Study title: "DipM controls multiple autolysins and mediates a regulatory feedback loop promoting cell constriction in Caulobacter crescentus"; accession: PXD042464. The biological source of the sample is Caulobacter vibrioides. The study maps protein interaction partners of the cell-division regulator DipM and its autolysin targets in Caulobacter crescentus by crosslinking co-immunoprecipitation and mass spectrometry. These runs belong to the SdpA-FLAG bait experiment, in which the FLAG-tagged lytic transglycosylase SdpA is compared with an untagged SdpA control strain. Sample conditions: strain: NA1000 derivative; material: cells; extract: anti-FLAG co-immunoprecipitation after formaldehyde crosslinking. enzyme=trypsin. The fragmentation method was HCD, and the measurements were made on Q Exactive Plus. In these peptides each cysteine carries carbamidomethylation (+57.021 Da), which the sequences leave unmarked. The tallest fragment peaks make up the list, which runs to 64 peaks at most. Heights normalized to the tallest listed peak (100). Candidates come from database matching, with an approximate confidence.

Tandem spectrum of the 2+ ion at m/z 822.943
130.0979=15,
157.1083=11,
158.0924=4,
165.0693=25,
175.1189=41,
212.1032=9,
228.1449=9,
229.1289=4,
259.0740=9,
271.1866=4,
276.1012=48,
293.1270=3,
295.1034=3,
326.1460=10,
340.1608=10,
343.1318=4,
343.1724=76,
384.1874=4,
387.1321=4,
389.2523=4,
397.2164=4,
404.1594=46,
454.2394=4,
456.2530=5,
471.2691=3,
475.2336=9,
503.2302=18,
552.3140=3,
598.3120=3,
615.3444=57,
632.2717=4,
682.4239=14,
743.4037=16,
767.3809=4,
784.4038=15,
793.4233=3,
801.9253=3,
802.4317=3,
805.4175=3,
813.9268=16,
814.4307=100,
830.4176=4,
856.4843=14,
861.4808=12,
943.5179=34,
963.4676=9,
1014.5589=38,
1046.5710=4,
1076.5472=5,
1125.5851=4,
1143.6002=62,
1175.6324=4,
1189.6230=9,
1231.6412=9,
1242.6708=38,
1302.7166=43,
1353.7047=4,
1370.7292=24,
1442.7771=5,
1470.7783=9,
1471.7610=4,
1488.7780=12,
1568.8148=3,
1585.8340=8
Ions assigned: no assignments
Peptide: unassigned
Observed mass: 1643.871 Da